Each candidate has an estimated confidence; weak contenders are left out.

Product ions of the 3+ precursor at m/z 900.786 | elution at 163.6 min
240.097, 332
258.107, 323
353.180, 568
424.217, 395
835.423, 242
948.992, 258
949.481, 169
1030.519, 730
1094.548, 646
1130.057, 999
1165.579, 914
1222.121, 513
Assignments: 240.10 b2-H2O; 258.11 b2; 353.18 b3-H2O; 424.22 b4-H2O; 835.42 y14++; 948.99 y16++; 1030.52 y17++; 1094.55 y18++; 1130.06 y19++; 1165.58 y20++; 1222.12 y21++
ID: EQLAAQYNLGNREPNVQIWSVDR
Match confidence: 90%
Bond coverage: 7 of 22 | Source protein: Type IV piliation protein (ycgB, Q88QU1) | Position in protein: 424-446 | Species: Pseudomonas putida | Order not fixed by the main ion series: E1-Q2, N8-L9, G10-R23

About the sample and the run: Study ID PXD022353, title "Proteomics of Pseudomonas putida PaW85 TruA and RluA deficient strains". Organism of origin: Pseudomonas putida KT2440. Experimental condition: strain: PaW85 (KT2440 isogenic); material: whole cells; genotype: rluA deletion; medium: M9 glucose + casamino acids; time: mid-log phase. The digestion used trypsin. Instrument = LTQ Orbitrap XL.